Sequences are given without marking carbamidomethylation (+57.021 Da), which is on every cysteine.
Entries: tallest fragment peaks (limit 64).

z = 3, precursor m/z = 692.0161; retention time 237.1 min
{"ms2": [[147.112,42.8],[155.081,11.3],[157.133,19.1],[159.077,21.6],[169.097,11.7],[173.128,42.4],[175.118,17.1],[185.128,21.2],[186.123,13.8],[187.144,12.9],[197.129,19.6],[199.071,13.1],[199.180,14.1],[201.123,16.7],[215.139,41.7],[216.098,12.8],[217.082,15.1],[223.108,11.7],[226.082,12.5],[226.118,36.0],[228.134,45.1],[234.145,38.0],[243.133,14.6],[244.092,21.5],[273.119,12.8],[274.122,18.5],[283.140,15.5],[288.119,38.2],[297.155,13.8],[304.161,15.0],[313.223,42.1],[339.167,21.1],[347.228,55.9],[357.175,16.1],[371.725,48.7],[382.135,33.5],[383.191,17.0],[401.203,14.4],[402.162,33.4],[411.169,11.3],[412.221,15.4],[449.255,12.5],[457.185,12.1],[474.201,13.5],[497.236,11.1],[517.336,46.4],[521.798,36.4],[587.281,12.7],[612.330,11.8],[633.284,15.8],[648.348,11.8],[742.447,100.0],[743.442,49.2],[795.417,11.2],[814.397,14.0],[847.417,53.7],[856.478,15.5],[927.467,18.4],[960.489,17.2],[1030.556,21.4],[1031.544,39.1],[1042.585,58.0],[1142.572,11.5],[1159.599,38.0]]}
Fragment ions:
mz,ion
147.112,y1
234.145,y2
347.228,y3
517.336,y5
742.447,y7
371.725,y7 2+
856.478,y8
1030.556,y10
1159.599,y11
159.077,b2
273.119,b3
402.162,b4
1142.572,y11-NH3
497.236,b5-H2O
283.140,int. PQG
288.119,int. SEA
339.167,int. NEL-H2O
357.175,int. NEL
401.203,int. LSEA
Leading candidate: SANELSEAIESSNPQGILSK [almost certain, 99%]
Molecular formula: C86H144N24O35; Calculated monoisotopic mass: 2073.0226 Da; Matched intensity: 38%; Bonds covered: 11 of 19; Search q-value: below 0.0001; From protein: Vinculin (TRIADDRAFT_52110, B3RLT1); Residues: 497-516; Precursor neutral mass: 2073.026 Da; Residues whose order the peaks leave open: S1-A2, L5-I9, P14-Q15, G16-I17

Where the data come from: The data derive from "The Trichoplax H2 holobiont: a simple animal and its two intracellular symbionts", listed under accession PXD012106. The biological source of the sample is Trichoplax sp. H2. Proteins were subjected to digestion with trypsin. The measurements used Q Exactive as the mass spectrometer and HCD for fragmentation.